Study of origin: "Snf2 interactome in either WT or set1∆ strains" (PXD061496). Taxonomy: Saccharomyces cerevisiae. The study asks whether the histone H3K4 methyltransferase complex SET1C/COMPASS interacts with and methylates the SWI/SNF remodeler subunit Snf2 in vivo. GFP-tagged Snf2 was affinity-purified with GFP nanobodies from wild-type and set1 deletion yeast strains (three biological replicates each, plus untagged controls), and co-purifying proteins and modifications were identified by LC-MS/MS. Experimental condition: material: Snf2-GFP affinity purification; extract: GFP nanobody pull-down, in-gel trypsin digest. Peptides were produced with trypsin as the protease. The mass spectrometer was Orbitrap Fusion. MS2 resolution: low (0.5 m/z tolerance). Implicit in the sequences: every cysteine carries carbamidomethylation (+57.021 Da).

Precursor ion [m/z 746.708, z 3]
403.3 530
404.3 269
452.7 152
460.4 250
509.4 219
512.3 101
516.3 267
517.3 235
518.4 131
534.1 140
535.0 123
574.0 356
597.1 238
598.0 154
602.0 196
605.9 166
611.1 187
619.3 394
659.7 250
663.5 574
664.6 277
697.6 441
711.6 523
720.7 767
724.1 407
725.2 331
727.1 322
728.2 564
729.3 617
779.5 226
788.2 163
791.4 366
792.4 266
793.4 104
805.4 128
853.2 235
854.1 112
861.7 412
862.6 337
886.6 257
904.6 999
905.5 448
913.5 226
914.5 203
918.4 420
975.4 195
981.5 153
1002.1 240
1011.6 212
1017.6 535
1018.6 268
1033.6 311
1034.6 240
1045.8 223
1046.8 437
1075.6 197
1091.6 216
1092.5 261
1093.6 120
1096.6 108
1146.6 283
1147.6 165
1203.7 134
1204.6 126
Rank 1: unknown
Neutral mass: 2237.102 Da